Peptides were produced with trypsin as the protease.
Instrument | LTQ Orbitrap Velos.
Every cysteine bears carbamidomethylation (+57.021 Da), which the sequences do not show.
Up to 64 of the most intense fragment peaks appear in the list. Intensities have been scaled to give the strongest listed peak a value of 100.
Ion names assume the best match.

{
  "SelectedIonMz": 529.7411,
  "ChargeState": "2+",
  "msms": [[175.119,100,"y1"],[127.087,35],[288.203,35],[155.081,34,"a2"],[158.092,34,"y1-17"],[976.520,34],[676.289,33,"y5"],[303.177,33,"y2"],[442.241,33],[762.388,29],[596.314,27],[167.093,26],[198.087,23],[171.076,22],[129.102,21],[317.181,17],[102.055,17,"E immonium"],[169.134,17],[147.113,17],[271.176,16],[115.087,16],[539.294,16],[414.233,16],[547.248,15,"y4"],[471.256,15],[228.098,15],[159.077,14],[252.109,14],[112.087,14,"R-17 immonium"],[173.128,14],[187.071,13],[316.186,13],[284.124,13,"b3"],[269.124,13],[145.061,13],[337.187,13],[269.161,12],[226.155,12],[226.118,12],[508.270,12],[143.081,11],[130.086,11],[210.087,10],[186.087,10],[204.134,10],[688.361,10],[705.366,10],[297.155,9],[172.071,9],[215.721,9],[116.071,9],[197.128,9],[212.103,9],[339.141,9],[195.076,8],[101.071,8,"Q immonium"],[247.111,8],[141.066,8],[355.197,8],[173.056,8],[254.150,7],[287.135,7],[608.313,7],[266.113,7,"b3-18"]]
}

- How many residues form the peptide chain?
  Number of residues: 9.

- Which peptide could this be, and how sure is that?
  #1 (-17.03)-QATVEEDQR [98%]